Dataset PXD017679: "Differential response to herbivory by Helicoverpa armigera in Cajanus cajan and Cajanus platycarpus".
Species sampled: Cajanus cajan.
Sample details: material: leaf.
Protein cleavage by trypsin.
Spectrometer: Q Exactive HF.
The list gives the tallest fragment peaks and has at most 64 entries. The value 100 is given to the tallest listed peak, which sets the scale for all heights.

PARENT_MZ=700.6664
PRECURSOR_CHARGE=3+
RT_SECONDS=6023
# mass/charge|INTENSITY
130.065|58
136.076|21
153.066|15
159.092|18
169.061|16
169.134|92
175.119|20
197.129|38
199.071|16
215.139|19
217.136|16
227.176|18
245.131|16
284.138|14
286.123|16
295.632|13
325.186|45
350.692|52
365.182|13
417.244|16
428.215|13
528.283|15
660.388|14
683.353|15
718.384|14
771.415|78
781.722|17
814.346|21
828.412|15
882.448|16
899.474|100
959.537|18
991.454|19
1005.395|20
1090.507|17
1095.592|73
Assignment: EGELC[+57.0215]EWTPVQAPWIRE, probability 90%
Modifications: carbamidomethylation on C5; Matched intensity: 60%; Bond coverage: 5 of 16; Source protein: Nucleoside diphosphate kinase (KK1_011554, A0A151TE39); Precursor neutral mass: 2098.977 Da; Stretches of unproven order: E1-T8, P9-V10, P13-W14, I15-E17
Identified fragments: 159.092 [imm W], 169.061 [b2-H2O], 169.134 [int PV-CO], 197.129 [int PV], 284.138 [int PW], 325.186 [int PVQ], 350.692 [y5++], 417.244 [y3], 683.353 [y5-NH3], 771.415 [y6], 882.448 [y7-NH3], 899.474 [y7], 1005.395 [b8], 1095.592 [y9]